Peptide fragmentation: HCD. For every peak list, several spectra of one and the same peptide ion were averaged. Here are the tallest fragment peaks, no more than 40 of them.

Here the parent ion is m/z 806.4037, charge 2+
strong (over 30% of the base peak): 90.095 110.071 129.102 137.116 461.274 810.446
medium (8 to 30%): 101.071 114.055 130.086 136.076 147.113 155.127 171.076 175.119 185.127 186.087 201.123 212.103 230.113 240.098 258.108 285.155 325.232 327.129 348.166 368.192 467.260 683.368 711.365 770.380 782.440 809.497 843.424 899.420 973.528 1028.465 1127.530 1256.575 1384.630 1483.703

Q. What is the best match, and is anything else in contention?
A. KVGAEVEEGHDYIR(+10.01)
Reliability: 99%

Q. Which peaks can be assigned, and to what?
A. 110.071: immonium H; 136.076: immonium Y; 185.127: y1; 240.098: internal-GAE-H2O; 258.108: internal-GAE; 461.274: y3; 467.260: b5-H2O; 770.380: y6; 1028.465: y8; 1127.530: y9; 1256.575: y10; 1384.630: y12; 1483.703: y13